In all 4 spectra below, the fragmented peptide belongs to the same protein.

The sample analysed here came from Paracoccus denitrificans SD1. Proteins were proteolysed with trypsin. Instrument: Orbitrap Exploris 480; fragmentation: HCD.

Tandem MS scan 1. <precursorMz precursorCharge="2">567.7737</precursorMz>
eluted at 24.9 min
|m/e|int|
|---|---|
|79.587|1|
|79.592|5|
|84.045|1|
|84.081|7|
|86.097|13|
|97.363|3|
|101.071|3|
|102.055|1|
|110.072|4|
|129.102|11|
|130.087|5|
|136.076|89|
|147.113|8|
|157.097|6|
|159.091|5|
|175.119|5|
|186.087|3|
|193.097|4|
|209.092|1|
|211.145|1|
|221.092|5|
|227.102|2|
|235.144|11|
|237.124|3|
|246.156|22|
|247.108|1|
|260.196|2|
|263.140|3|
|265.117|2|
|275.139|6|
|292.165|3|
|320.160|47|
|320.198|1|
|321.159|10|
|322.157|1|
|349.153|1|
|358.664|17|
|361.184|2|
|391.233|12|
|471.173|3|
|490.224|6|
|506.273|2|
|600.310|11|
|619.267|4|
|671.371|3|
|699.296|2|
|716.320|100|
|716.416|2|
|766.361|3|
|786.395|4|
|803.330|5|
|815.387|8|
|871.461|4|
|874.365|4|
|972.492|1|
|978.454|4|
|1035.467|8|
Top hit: VGYVPEEDAR, 99%
Fragment matches:
84.045 → imm. E-H2O
102.055 → imm. E
129.102 → a2
136.076 → imm. Y
157.097 → b2
175.119 → y1
193.097 → internal GY-CO
209.092 → internal PE-H2O
221.092 → internal GY
227.102 → internal PE
235.144 → internal YV-CO
246.156 → y2
263.140 → internal YV
292.165 → a3
320.160 → b3
358.664 → y6^2
361.184 → y3
471.173 → internal PEED
490.224 → y4
619.267 → y5
699.296 → y6-NH3
716.320 → y6
815.387 → y7
978.454 → y8
1035.467 → y9

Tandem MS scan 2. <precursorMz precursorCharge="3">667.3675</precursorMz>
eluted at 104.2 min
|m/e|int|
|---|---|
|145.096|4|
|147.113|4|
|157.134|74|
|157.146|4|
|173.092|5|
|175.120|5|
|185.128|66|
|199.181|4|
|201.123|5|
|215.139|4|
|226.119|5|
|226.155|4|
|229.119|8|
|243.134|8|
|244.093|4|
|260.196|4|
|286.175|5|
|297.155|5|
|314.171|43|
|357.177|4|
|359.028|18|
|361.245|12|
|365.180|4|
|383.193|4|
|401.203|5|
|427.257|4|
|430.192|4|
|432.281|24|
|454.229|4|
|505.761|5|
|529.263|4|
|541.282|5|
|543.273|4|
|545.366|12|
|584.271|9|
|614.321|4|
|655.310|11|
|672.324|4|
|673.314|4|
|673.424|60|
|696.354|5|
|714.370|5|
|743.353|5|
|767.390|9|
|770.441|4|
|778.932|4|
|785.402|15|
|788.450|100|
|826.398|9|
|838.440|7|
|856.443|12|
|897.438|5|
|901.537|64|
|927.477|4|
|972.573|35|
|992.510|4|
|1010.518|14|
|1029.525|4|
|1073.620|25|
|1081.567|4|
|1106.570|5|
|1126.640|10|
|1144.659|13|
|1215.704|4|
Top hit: ALELGTEAAATAIDGAIATLK, 99%
Fragment matches:
145.096 → internal AT-CO
147.113 → y1
157.134 → a2
173.092 → internal AT
185.128 → b2
201.123 → internal ID-CO
215.139 → internal TL
229.119 → internal ID
243.134 → internal LE
244.093 → internal DGA
260.196 → y2
286.175 → a3
314.171 → b3
357.177 → internal AIDG
361.245 → y3
401.203 → internal ELGT
427.257 → b4
432.281 → y4
545.366 → y5
673.424 → y7
696.354 → b7-H2O
714.370 → b7
767.390 → b8-H2O
770.441 → y8-H2O
785.402 → b8
788.450 → y8
856.443 → b9
901.537 → y9
927.477 → b10
972.573 → y10
1010.518 → b11-H2O
1073.620 → y11
1126.640 → y12-H2O
1144.659 → y12
1215.704 → y13

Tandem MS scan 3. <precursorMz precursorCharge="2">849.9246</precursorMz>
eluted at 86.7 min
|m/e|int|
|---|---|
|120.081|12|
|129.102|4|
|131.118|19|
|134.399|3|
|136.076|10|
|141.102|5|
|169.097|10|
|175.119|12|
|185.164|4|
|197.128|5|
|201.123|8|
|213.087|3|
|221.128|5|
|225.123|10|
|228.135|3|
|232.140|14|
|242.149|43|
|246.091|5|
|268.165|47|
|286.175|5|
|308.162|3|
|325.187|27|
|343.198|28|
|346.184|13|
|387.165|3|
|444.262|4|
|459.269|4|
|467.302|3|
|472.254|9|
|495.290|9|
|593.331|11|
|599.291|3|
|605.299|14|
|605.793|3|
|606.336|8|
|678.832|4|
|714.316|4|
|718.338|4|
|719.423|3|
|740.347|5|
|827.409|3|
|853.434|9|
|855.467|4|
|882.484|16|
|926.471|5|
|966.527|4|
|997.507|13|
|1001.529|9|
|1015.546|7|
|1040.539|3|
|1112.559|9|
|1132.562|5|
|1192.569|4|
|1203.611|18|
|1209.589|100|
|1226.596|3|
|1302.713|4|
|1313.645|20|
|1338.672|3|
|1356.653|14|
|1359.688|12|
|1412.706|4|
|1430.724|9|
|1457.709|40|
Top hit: LQTFPDDYLFLGNR, 99%
Fragment matches:
120.081 → imm. F
136.076 → imm. Y
175.119 → y1
213.087 → internal PD
225.123 → b2-NH3
242.149 → b2
325.187 → b3-H2O
343.198 → b3
346.184 → y3
459.269 → y4
472.254 → b4-H2O
605.299 → y10^2
606.336 → y5
678.832 → y11^2
719.423 → y6
882.484 → y7
997.507 → y8
1192.569 → y10-NH3
1209.589 → y10
1356.653 → y11
1457.709 → y12

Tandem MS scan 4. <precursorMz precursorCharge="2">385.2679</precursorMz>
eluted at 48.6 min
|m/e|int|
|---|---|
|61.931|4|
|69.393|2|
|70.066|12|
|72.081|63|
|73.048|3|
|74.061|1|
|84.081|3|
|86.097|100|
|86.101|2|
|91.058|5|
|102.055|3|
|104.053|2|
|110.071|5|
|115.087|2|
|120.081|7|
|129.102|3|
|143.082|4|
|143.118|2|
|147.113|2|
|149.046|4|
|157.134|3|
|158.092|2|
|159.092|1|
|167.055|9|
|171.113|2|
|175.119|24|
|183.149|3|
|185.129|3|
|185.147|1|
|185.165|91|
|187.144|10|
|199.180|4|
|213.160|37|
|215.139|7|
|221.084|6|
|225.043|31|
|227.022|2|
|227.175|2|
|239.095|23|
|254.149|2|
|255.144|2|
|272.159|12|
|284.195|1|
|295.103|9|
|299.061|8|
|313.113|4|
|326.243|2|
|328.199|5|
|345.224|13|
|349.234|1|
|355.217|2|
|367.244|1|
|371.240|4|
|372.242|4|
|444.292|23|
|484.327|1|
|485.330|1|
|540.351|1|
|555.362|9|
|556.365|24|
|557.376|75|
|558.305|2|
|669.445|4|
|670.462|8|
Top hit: VIIVGIR, 99%
Fragment matches:
72.081 → imm. V
86.097 → imm. L/I
143.118 → internal GI-CO
158.092 → y1-NH3
171.113 → internal GI
175.119 → y1
185.165 → a2
199.180 → internal II-CO
213.160 → b2
227.175 → internal II
326.243 → b3
328.199 → y3-NH3
345.224 → y3
444.292 → y4
540.351 → y5-NH3
557.376 → y5
670.462 → y6
Probably co-isolated: VLALPVR/2 at m/z 384.26, with b3 284.195, y3 371.240, y4 484.327, y5 555.362

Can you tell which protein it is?
DNA (cytosine-5-)-methyltransferase (Pden_2061, A1B3Q9).

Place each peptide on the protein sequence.
ALELGTEAAATAIDGAIATLK (98-118), VGYVPEEDAR (147-156), VIIVGIR (251-257), LQTFPDDYLFLGNR (469-482).

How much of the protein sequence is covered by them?
Residue count: 52 covered of 511 total (10%).